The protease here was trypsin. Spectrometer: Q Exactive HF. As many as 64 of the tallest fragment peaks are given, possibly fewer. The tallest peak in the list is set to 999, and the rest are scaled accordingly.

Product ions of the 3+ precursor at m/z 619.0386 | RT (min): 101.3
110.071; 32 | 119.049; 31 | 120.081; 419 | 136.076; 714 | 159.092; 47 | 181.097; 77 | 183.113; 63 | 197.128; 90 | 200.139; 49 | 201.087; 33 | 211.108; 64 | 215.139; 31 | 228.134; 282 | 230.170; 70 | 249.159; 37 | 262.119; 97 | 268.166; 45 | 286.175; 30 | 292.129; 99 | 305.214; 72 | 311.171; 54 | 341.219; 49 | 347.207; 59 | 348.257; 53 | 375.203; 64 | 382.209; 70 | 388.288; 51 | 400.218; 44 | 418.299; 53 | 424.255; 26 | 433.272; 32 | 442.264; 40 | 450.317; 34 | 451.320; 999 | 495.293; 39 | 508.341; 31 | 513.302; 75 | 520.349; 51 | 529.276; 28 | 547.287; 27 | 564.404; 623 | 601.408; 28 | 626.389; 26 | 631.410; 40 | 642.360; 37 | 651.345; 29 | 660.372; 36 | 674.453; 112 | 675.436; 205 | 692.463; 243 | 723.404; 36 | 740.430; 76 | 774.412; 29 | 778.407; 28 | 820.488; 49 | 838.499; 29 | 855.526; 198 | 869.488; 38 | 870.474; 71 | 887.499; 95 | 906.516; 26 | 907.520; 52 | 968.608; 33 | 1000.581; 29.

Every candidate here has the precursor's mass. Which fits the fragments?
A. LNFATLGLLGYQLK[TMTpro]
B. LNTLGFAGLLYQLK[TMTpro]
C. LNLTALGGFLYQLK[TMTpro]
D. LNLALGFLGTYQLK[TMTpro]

Select C (LNLTALGGFLYQLK[TMTpro]). The matched b and y ions number 9 for A, 10 for B, 13 for C and 7 for D.

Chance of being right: 0.99
Ion assignments: 451.320 [y1], 136.076 [Imm-Y], 564.404 [y2], 120.081 [Imm-F], 228.134 [b2], 692.463 [y3], 675.436 [y3-NH3], 855.526 [y4], 674.453 [y3-H2O], 292.129 [YQ internal], 262.119 [GGF internal], 887.499 [b9], 197.128 [LT-H2O internal], 740.430 [b8], 513.302 [b5], 305.214 [whole tag], 870.474 [b9-NH3], 211.108 [b2-NH3], 375.203 [LGGF internal], 341.219 [b3], 200.139 [a2], 268.166 [LTA-H2O internal], 400.218 [NLTA internal], 442.264 [b4], 495.293 [b5-H2O], 869.488 [b9-H2O], 723.404 [b8-NH3], 968.608 [y5], 215.139 [LT internal], 286.175 [LTA internal], 1000.581 [b10], 838.499 [y4-NH3], 626.389 [b6], 424.255 [b4-H2O]